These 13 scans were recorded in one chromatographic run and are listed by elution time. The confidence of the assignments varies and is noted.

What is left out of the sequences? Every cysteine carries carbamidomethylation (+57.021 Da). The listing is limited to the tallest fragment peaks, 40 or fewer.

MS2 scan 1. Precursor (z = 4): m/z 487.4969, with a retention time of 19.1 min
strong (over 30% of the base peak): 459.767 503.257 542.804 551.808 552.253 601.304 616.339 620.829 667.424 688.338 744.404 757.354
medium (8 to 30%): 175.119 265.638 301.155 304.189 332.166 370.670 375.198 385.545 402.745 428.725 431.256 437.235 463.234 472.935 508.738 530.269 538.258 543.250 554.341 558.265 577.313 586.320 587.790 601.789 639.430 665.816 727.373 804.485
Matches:
- RGRQDVSGCSVQLQAER with an M+1 precursor (confident)
Calculated monoisotopic mass: 1944.9548 Da | Explained intensity: 30% | Stretches of unproven order: R1-G8, A15-E16
Identified fragments: 175.119 [y1]; 375.198 [y3]; 503.257 [y4]; 616.339 [y5]; 744.404 [y6]; 428.725 [b8²⁺]; 508.738 [b9²⁺]; 552.253 [b10²⁺]; 601.789 [b11²⁺]; 665.816 [b12²⁺]; 727.373 [y6-NH3]; 543.250 [b10-H2O²⁺]

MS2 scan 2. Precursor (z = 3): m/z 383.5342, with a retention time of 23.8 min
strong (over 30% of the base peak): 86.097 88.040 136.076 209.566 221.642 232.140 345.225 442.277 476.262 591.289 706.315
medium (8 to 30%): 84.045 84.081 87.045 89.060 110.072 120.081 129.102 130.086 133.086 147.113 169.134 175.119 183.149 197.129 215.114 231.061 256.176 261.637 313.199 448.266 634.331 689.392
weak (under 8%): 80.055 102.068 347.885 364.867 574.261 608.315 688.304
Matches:
- RVGYDDPIGR with an M+1 precursor (confident)
Calculated monoisotopic mass: 1146.5782 Da | Explained intensity: 71% | Stretches of unproven order: R1-V2
Identified fragments: 175.119 [y1]; 232.140 [y2]; 345.225 [y3]; 442.277 [y4]; 221.642 [y4²⁺]; 256.176 [b2]; 313.199 [b3]; 476.262 [b4]; 591.289 [b5]; 706.315 [b6]; 215.114 [y2-NH3]; 120.081 [b2-NH3²⁺]; 574.261 [b5-NH3]; 688.304 [b6-H2O]; 448.266 [a4]; 231.061 [int(DD)]; 86.097 [immonium L/I]; 88.040 [immonium D]; 136.076 [immonium Y]

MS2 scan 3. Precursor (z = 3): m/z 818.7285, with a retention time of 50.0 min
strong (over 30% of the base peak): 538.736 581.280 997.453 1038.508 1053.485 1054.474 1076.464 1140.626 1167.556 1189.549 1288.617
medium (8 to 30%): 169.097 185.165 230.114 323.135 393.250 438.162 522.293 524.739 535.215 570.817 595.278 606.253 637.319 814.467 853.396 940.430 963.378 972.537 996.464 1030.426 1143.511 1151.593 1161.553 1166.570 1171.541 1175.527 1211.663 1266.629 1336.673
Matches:
- LN[Deamidated]GDFADRDAIVLGGSTDNEFVK (possible)
Identified fragments: 393.250 [y3]; 522.293 [y4]; 996.464 [y9]; 1053.485 [y10]; 1166.570 [y11]; 1076.464 [b10]; 538.736 [b10²⁺]; 1189.549 [b11]; 595.278 [b11²⁺]; 1288.617 [b12]; 1171.541 [b11-H2O]; 1161.553 [a11]

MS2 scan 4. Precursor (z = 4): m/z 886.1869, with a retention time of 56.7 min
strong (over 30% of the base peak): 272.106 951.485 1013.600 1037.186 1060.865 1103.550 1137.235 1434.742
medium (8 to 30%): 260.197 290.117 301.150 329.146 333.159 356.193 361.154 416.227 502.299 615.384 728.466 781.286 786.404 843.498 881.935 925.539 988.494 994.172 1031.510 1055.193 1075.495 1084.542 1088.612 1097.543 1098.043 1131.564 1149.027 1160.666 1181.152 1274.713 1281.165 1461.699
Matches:
- MTGAAEQYQYILRDESLHCNFGIDLINQIK with an M+1 precursor (confident)
Calculated monoisotopic mass: 3539.7177 Da | Explained intensity: 79% | Stretches of unproven order: Y8-Q9, Y10-L17, G22-I23, N27-Q28, I29-K30
Identified fragments: 260.197 [y2]; 502.299 [y4]; 615.384 [y5]; 728.466 [y6]; 843.498 [y7]; 1013.600 [y9]; 1160.666 [y10]; 1274.713 [y11]; 1434.742 [y12]; 786.404 [y13²⁺]; 1281.165 [y21²⁺]; 951.485 [y23³⁺]; 994.172 [y24³⁺]; 1037.186 [y25³⁺]; 1060.865 [y26³⁺]; 1084.542 [y27³⁺]; 1103.550 [y28³⁺]; 1137.235 [y29³⁺]; 290.117 [b3]; 361.154 [b4]; 272.106 [b3-H2O]; 333.159 [a4]; 301.150 [int(TGAA)]; 329.146 [int(AEQ)]; 356.193 [int(INQ)]

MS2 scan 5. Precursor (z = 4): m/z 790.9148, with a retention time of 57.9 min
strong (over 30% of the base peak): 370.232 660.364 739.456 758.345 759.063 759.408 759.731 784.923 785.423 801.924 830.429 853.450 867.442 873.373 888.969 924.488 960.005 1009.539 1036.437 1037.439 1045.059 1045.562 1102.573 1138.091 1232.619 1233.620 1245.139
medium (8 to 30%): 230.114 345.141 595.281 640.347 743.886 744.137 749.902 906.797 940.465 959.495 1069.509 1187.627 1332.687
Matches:
- VALGTTQDVADAVAAAHAAFPAWADTPPLRR with an M+1 precursor (confident)
Calculated monoisotopic mass: 3158.6261 Da | Explained intensity: 61% | Stretches of unproven order: V1-L3, G4-T5, T6-Q7, P21-D25, T26-R31
Identified fragments: 739.456 [y6]; 370.232 [y6²⁺]; 640.347 [y11²⁺]; 784.923 [y14²⁺]; 853.450 [y15²⁺]; 888.969 [y16²⁺]; 924.488 [y17²⁺]; 960.005 [y18²⁺]; 1009.539 [y19²⁺]; 1045.059 [y20²⁺]; 1102.573 [y21²⁺]; 1138.091 [y22²⁺]; 759.063 [y22³⁺]; 1187.627 [y23²⁺]; 1245.139 [y24²⁺]; 830.429 [y24³⁺]; 906.797 [y26³⁺]; 959.495 [y28³⁺]; 867.442 [b19²⁺]; 230.114 [int(TQ)]; 345.141 [int(TQD)]; 785.423 [y14²⁺ isotope]; 1045.562 [y20²⁺ isotope]

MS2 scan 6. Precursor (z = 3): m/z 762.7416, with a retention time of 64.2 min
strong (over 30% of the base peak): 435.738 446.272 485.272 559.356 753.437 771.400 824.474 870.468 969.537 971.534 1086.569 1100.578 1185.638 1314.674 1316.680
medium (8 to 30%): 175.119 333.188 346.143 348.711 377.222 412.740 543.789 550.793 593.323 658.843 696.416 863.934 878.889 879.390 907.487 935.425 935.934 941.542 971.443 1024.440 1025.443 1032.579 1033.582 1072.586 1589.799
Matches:
- LDRGSIEVVMVDFAGHILASR with an M+1 precursor (confident)
Calculated monoisotopic mass: 2284.1998 Da | Explained intensity: 89% | Stretches of unproven order: L1-E7, A19-S20
Identified fragments: 175.119 [y1]; 333.188 [y3]; 446.272 [y4]; 559.356 [y5]; 696.416 [y6]; 348.711 [y6²⁺]; 753.437 [y7]; 377.222 [y7²⁺]; 824.474 [y8]; 412.740 [y8²⁺]; 971.534 [y9]; 1086.569 [y10]; 543.789 [y10²⁺]; 1185.638 [y11]; 593.323 [y11²⁺]; 1316.680 [y12]; 658.843 [y12²⁺]; 771.400 [b7]; 870.468 [b8]; 435.738 [b8²⁺]; 969.537 [b9]; 485.272 [b9²⁺]; 1100.578 [b10]; 550.793 [b10²⁺]; 1314.674 [b12]; 1589.799 [b15]; 863.934 [b16²⁺]; 941.542 [a9]; 1072.586 [a10]; 346.143 [int(MVD)]

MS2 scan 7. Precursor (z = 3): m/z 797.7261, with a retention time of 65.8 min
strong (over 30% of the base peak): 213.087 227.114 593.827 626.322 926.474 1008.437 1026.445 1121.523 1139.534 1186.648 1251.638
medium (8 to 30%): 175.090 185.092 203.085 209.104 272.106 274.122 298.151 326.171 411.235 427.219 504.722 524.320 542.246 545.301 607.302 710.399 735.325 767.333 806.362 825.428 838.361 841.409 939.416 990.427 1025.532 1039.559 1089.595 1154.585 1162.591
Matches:
- AMAPVHCATSIPDLTDWLLAHA with an M+1 precursor (confident)
Calculated monoisotopic mass: 2389.1559 Da | Explained intensity: 73% | Stretches of unproven order: A1-M2, P4-H6, A8-T9, H21-A22
Identified fragments: 227.114 [y2]; 298.151 [y3]; 411.235 [y4]; 524.320 [y5]; 710.399 [y6]; 825.428 [y7]; 926.474 [y8]; 1039.559 [y9]; 1154.585 [y10]; 1251.638 [y11]; 626.322 [y11²⁺]; 203.085 [b2]; 274.122 [b3]; 607.302 [b6]; 767.333 [b7]; 939.416 [b9]; 1026.445 [b10]; 1139.534 [b11]; 209.104 [y2-H2O]; 1008.437 [b10-H2O]; 504.722 [b10-H2O²⁺]; 1121.523 [b11-H2O]; 175.090 [a2]; 185.092 [int(PD-CO)]; 213.087 [int(PD)]; 326.171 [int(IPD)]; 427.219 [int(PDLT)]; 542.246 [int(PDLTD)]

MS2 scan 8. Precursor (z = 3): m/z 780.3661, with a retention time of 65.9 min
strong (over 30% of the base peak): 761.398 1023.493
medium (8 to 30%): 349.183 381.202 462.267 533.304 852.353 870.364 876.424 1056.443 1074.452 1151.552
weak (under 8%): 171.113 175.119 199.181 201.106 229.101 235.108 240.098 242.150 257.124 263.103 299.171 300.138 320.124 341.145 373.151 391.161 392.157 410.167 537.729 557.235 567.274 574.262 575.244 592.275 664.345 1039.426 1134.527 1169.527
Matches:
- QQTSFYDFGLQFDPMAISSR with an M+1 precursor (confident)
Calculated monoisotopic mass: 2337.0736 Da | Explained intensity: 92% | Stretches of unproven order: T3-F5, Y6-D7, F8-G9
Identified fragments: 175.119 [y1]; 349.183 [y3]; 462.267 [y4]; 533.304 [y5]; 664.345 [y6]; 761.398 [y7]; 381.202 [y7²⁺]; 876.424 [y8]; 1023.493 [y9]; 1151.552 [y10]; 257.124 [b2]; 592.275 [b5]; 870.364 [b7]; 1074.452 [b9]; 1134.527 [y10-NH3]; 567.274 [y10-H2O²⁺]; 240.098 [b2-NH3]; 341.145 [b3-NH3]; 574.262 [b5-H2O]; 575.244 [b5-NH3]; 852.353 [b7-H2O]; 1056.443 [b9-H2O]; 1169.527 [b10-H2O]; 171.113 [int(GL)]; 201.106 [int(PM-CO)]; 229.101 [int(PM)]; 235.108 [int(SF)]; 242.150 [int(LQ)]; 263.103 [int(DF)]; 299.171 [int(GLQ)]; 300.138 [int(PMA)]; 320.124 [int(DFG)]; 391.161 [int(QFD)]

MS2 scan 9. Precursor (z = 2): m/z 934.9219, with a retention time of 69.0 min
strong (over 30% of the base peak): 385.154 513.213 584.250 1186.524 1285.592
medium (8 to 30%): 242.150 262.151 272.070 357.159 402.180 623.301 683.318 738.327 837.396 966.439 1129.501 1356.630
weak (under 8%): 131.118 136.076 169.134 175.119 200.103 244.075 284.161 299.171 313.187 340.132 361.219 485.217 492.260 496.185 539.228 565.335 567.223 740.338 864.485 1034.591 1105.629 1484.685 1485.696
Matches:
- CQ[Ammonia-loss]LQAVGYEVDMMVSR (likely)
Identified fragments: 175.119 [y1]; 262.151 [y2]; 361.219 [y3]; 492.260 [y4]; 623.301 [y5]; 738.327 [y6]; 837.396 [y7]; 966.439 [y8]; 1129.501 [y9]; 1186.524 [y10]; 1285.592 [y11]; 1356.630 [y12]; 1484.685 [y13]; 272.070 [b2]; 385.154 [b3]; 513.213 [b4]; 584.250 [b5]; 683.318 [b6]; 740.338 [b7]; 496.185 [b4-NH3]; 567.223 [b5-NH3]; 244.075 [a2]; 357.159 [a3]; 485.217 [a4]; 200.103 [int(QA)]; 242.150 [int(LQ)]; 299.171 [int(QAV)]; 313.187 [int(LQA)]; 136.076 [immonium Y]; 1485.696 [y13 isotope]

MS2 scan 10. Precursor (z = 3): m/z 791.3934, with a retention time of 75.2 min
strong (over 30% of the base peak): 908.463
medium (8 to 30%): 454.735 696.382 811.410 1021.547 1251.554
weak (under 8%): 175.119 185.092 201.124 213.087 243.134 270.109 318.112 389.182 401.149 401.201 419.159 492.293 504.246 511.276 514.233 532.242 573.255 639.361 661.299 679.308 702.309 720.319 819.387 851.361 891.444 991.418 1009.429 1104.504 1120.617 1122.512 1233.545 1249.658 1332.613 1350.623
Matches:
- MGETIFGDGTLEVLPDGFGFLR with an M+1 precursor (confident)
Calculated monoisotopic mass: 2370.1566 Da | Explained intensity: 95% | Stretches of unproven order: M1-E3, G7-D8, G9-T10, G19-L21
Identified fragments: 175.119 [y1]; 492.293 [y4]; 639.361 [y5]; 696.382 [y6]; 811.410 [y7]; 908.463 [y8]; 454.735 [y8²⁺]; 1021.547 [y9]; 511.276 [y9²⁺]; 1120.617 [y10]; 1249.658 [y11]; 318.112 [b3]; 419.159 [b4]; 532.242 [b5]; 679.308 [b6]; 851.361 [b8]; 1009.429 [b10]; 1122.512 [b11]; 1251.554 [b12]; 1350.623 [b13]; 891.444 [y8-NH3]; 401.149 [b4-H2O]; 514.233 [b5-H2O]; 661.299 [b6-H2O]; 991.418 [b10-H2O]; 1104.504 [b11-H2O]; 1233.545 [b12-H2O]; 1332.613 [b13-H2O]; 504.246 [a5]; 185.092 [int(PD-CO)]; 213.087 [int(PD)]; 243.134 [int(LE)]; 270.109 [int(PDG)]; 401.201 [int(GETI)]

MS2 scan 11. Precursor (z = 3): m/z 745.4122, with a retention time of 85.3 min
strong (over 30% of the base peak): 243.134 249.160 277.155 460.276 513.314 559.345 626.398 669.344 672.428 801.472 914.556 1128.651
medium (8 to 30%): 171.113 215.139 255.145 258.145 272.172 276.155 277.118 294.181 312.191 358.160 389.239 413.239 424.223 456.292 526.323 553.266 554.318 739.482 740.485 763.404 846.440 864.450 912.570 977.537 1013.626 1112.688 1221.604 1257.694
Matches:
- LYFEPLTLEDVLEIVALEK (confident)
Calculated monoisotopic mass: 2233.2134 Da | Explained intensity: 79% | Stretches of unproven order: L1-Y2, P5-L6, E18-K19
Identified fragments: 276.155 [y2]; 389.239 [y3]; 460.276 [y4]; 559.345 [y5]; 672.428 [y6]; 801.472 [y7]; 914.556 [y8]; 1013.626 [y9]; 1128.651 [y10]; 1257.694 [y11]; 277.155 [b2]; 424.223 [b3]; 553.266 [b4]; 763.404 [b6]; 864.450 [b7]; 977.537 [b8]; 1221.604 [b10]; 258.145 [y2-H2O]; 846.440 [b7-H2O]; 249.160 [a2]; 171.113 [int(VA)]; 215.139 [int(LT)]; 243.134 [int(LE)]; 277.118 [int(FE)]; 294.181 [int(PLT-H2O)]; 312.191 [int(PLT)]; 358.160 [int(LED)]; 413.239 [int(EIVA)]; 554.318 [int(PLTLE)]; 669.344 [int(PLTLED)]

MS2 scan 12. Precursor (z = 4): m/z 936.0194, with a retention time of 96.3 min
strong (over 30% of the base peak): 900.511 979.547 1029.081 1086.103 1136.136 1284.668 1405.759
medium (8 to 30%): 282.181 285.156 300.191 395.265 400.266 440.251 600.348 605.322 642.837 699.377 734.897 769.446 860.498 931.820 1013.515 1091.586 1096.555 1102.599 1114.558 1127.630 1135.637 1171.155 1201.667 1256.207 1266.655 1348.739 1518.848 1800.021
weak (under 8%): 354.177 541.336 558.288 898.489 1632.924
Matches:
- VVTLQDLEDTLGIAVNVSAPALLGFVNQFLAERPK with an M+3 precursor (confident)
Calculated monoisotopic mass: 3737.0404 Da | Explained intensity: 87% | Stretches of unproven order: V1-T3, L4-Q5, D6-L7, S18-A19, P20-L22, N27-Q28, F29-L30, A31-E32, R33-K35
Identified fragments: 400.266 [y3]; 600.348 [y5]; 860.498 [y7]; 1102.599 [y9]; 1201.667 [y10]; 1348.739 [y11]; 1405.759 [y12]; 1518.848 [y13]; 1800.021 [y16]; 900.511 [y16²⁺]; 979.547 [y18²⁺]; 1029.081 [y19²⁺]; 1086.103 [y20²⁺]; 1135.637 [y21²⁺]; 1171.155 [y22²⁺]; 1256.207 [y24²⁺]; 300.191 [b3]; 541.336 [b5]; 769.446 [b7]; 898.489 [b8]; 1013.515 [b9]; 1114.558 [b10]; 1284.668 [b12]; 282.181 [b3-H2O]; 395.265 [b4-H2O]; 1096.555 [b10-H2O]; 1266.655 [b12-H2O]; 285.156 [int(AVN)]; 1136.136 [y21²⁺ isotope]

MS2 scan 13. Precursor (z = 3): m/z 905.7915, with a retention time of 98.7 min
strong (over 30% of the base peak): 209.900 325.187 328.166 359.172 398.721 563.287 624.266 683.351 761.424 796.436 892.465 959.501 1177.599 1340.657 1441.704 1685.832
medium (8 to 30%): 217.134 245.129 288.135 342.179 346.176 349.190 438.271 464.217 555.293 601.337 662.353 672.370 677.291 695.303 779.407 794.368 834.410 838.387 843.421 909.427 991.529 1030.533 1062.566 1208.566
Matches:
- [Delta:H(2)C(2)]-FNAPVQIYAPFTYDAVMVVVDAMK (probable)
Calculated monoisotopic mass: 2714.3488 Da | Explained intensity: 86% | Stretches of unproven order: F1-N2, P4-V5, P10-F11, A22-K24
Identified fragments: 349.190 [y3]; 464.217 [y4]; 563.287 [y5]; 662.353 [y6]; 761.424 [y7]; 892.465 [y8]; 991.529 [y9]; 1062.566 [y10]; 1177.599 [y11]; 1340.657 [y12]; 1441.704 [y13]; 1685.832 [y15]; 843.421 [y15²⁺]; 288.135 [b2]; 359.172 [b3]; 555.293 [b5]; 683.351 [b6]; 796.436 [b7]; 959.501 [b8]; 1030.533 [b9]; 834.410 [y15-H2O²⁺]; 779.407 [b7-NH3]; 217.134 [int(PF-CO)]; 245.129 [int(PF)]; 325.187 [int(PVQ)]; 328.166 [int(PFT-H2O)]; 346.176 [int(PFT)]; 438.271 [int(PVQI)]; 601.337 [int(PVQIY)]; 624.266 [int(PFTYD)]; 672.370 [int(PVQIYA)]; 695.303 [int(PFTYDA)]

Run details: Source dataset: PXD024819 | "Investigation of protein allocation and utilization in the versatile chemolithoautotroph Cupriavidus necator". The sample was sourced from Cupriavidus necator H16. Sample details: strain: H16 (DSM 428); genome: GCA_000009285.2; material: whole cells; setting: chemostat steady state; medium: minimal medium, ammonium limitation (fructose carbon source); dilution rate: 0.25 per hour. Digestion was done with trypsin. MS/MS on Q Exactive HF, fragmentation by HCD.